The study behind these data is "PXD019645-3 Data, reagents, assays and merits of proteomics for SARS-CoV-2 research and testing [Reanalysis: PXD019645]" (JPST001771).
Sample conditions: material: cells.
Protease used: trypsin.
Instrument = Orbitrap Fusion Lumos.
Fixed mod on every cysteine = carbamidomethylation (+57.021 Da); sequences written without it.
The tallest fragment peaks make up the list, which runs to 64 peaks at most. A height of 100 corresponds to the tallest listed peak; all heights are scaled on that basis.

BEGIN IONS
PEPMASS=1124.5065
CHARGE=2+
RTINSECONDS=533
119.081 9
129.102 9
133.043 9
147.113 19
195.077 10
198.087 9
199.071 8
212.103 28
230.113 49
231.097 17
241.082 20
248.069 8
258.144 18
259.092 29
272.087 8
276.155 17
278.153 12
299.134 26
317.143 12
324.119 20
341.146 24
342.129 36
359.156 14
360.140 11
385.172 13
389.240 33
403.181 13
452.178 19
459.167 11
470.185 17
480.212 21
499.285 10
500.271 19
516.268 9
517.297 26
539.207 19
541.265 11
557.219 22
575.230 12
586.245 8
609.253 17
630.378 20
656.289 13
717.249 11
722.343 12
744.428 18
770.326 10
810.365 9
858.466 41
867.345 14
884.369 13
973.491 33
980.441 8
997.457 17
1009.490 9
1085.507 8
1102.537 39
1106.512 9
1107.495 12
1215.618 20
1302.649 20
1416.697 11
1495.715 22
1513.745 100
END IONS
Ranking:
- EETQSCPNSLEDNNLQLEK | very high
Chemical formula: C90H146N26O39S | Calculated monoisotopic mass: 2246.9961 Da | Mass error: +1.0 ppm | Explained intensity: 71% | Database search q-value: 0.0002 | Measured neutral mass: 2246.998 Da | Residues the ladder does not order: Q4-S5
Ions assigned: y13 (1513.745); int(TQ) (230.113); y7 (858.466); y9 (1102.537); b3-H2O (342.129); y3 (389.240); y8 (973.491); b2 (259.092); int(PN) (212.103); y4 (517.297); int(PNS) (299.134); int(ETQ-H2O) (341.146); b5-H2O (557.219); y11 (1302.649); y5 (630.378); y10 (1215.618); b2-H2O (241.082); y4-NH3 (500.271); y1 (147.113); y2-H2O (258.144); y6 (744.428); b4-H2O (470.185); a2 (231.097); y2 (276.155); int(ETQ) (359.156); int(PNSLED) (656.289); int(TQS) (317.143); b5 (575.230); y12 (1416.697); b3 (360.140); int(SCPN) (459.167); b6-H2O (717.249); y4-H2O (499.285); imm C(cam) (133.043); y1-H2O (129.102); y9-NH3 (1085.507); int(SC) (248.069)